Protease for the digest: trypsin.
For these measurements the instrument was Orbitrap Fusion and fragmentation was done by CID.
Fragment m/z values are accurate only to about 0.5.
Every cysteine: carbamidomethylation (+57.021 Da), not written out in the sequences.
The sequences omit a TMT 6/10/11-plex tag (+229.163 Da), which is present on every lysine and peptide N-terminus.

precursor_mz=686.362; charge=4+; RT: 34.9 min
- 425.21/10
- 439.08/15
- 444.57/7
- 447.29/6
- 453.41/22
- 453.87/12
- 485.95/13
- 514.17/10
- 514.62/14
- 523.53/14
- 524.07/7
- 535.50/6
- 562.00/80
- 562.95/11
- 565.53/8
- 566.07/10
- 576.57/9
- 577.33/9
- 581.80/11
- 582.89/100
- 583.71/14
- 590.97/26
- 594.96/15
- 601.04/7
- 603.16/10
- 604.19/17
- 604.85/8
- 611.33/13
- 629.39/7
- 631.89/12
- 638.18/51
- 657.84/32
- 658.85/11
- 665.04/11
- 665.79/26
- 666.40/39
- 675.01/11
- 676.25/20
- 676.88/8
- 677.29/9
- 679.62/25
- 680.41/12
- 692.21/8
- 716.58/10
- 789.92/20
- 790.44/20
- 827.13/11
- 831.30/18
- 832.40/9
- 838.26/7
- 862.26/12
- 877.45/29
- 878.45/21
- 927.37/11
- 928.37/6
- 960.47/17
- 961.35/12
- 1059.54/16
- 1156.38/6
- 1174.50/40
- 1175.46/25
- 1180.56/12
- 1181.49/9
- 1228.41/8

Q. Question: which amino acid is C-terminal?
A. It is arginine (R).

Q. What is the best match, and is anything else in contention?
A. SFLDKDGHPIDVEDINDQAR, 99%

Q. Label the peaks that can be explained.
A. 582.89 b6++, 562.00 b11+++, 638.18 b13+++, 1174.50 y10, 1175.46 y10 isotope, 789.92 y14++, 831.30 y7, 960.47 y8, 1059.54 y9, 611.33 b7++, 961.35 y8 isotope, 603.16 y5, 832.40 y7 isotope, 565.53 y15+++, 838.26 y15-H2O++, 1156.38 y10-H2O

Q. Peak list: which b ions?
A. b6, b7, b11 and b13.

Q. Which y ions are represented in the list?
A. y5, y7, y8, y9, y10, y14 and y15.

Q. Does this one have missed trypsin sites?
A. 1, namely after K5.